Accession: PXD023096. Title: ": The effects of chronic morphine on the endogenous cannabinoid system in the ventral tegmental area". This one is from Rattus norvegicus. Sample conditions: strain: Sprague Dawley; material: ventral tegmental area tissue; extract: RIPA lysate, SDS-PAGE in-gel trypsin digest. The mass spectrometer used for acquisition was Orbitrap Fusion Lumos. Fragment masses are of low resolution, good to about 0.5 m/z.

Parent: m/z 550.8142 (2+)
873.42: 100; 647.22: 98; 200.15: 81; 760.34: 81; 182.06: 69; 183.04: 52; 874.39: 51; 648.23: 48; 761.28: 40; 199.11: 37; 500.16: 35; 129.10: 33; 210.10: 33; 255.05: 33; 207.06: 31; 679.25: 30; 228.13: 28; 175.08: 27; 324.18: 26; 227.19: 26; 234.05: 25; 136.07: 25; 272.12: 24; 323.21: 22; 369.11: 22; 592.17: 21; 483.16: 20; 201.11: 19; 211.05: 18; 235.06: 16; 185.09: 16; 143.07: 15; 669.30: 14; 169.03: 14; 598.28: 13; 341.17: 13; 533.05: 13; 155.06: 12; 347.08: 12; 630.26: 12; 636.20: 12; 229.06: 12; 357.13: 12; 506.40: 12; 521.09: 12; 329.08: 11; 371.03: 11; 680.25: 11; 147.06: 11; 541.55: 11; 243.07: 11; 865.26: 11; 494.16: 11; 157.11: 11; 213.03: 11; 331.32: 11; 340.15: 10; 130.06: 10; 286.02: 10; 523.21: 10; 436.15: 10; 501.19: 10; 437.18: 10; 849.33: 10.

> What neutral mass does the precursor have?
A neutral mass of 1099.614 Da follows from (m/z − 1.00728) × 2.

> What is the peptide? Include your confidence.
VKIIPT(+79.97)PPR
Probability: 99%

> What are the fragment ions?
157.11 y1-H2O, 175.08 y1, 200.15 a2, 210.10 b2-H2O, 228.13 b2, 272.12 y2, 323.21 b3-H2O, 324.18 b3-NH3, 341.17 b3, 369.11 y3, 630.26 y5-NH3, 647.22 y5, 648.23 y5 isotope, 760.34 y6, 761.28 y6 isotope, 873.42 y7, 874.39 y7 isotope

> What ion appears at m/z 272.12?
Ion y2 is the peak at m/z 272.12: the last 2 residues (PR), charge 1+.

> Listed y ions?
y1, y2, y3, y5, y6 and y7.

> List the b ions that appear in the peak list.
b2 and b3.

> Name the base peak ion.
Peak at m/z 873.42, assigned y7: the last 7 residues (IIPTPPR), charge 1+.